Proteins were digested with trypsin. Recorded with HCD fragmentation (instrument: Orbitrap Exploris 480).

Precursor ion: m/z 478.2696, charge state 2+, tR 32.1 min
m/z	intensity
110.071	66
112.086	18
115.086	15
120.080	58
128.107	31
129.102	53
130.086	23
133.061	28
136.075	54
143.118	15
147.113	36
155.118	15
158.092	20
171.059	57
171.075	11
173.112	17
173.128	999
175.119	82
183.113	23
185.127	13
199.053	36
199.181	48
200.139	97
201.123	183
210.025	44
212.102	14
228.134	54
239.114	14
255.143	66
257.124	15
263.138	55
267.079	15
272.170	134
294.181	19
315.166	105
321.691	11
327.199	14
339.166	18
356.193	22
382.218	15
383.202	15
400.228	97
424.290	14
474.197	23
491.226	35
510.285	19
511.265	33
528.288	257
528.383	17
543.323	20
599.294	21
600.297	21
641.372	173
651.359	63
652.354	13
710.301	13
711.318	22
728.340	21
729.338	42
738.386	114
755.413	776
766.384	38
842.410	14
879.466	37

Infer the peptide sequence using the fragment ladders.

Given a precursor m/z of 478.2696 and a charge of 2+, the neutral mass equals 954.525 Da.

The y ladder begins at 19.018 (water plus a proton) and is read from the C-terminus:
y1 175.119: +156.101 = R
y2 272.170: +97.051 = P
y3 400.228: +128.058 = Q
y4 528.288: +128.060 = Q
y5 641.372: +113.084 = L/I
y6 755.413: +114.041 = N
What is left from the last y ion to MH+: 200.12 = a gap that may be L/I + S, or T + V (this step gives no order)

b fragments, read from the N-terminus, starting with one proton (1.007):
b2 201.123: +200.116 = a gap that may be L/I + S, or T + V (this step gives no order)
b3 315.166: +114.043 = N

Partial sequence: <gap 200.116>NLQQPR. L = Leu or Ile.

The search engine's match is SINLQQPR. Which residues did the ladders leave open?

SI weighs 200.116, for the gap of 200.116.
Whole peptide: calculated 954.525 Da, measured 954.525.

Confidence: confident
Explained peaks: y1 = 175.119 | y2 = 272.170 | y3 = 400.228 | y4 = 528.288 | y5 = 641.372 | y6 = 755.413 | b2 = 201.123 | b3 = 315.166 | y1-NH3 = 158.092 | y2-NH3 = 255.143 | y3-H2O = 382.218 | y3-NH3 = 383.202 | y4-NH3 = 511.265 | y6-NH3 = 738.386 | b2-H2O = 183.113 | a2 = 173.128 | internal IN-CO = 200.139 | internal IN = 228.134 | internal QQ = 257.124 | internal NLQ = 356.193 | immonium R-NH3 = 112.086